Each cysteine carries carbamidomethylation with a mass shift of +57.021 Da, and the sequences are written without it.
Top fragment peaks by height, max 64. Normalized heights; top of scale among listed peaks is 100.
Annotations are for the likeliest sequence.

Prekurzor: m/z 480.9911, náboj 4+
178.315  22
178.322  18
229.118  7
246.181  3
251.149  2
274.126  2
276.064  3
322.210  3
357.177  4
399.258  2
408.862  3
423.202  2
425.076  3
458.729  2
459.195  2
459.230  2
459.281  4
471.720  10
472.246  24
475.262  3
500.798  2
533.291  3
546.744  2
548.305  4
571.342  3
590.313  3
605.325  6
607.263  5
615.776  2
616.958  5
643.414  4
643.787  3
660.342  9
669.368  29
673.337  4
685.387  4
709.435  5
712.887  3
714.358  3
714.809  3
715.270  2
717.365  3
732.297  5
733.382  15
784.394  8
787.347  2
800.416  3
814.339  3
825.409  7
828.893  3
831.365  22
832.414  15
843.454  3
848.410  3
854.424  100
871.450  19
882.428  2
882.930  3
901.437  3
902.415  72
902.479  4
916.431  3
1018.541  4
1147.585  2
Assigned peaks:
251.149: b2
546.744: y9²⁺
607.263: z10²⁺
643.787: y11²⁺
709.435: c7
714.809: z13²⁺
825.409: c15²⁺
882.428: c16²⁺
882.930: c16²⁺ iso1
902.415: y7-H2O
1018.541: c10
1147.585: c11
Best candidate: HLLITGGHGDEHEVHNR
Est. probability: 99%
Precursor mass error: +0.1 ppm; Share of listed intensity explained: 21%; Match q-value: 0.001; Measured neutral mass: 1919.935 Da; Residues whose order the peaks leave open: H1-L2, T5-G6, G9-D10, H12-H15
Probable second peptide in the scan: CDNPEVVK/2 at m/z 480.73, with y2 246.181, b2 276.064, y5 571.342, y6 685.387, b6 715.270, y7 800.416, b7 814.339

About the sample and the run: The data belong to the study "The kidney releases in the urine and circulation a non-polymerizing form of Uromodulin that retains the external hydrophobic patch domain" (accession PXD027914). Conditions of this sample: organism: Homo sapiens; method: Orbitrap Fusion Lumos, trypsin digest, EThcD. Digestion was done with trypsin. Tandem mass spectra were obtained by EThcD.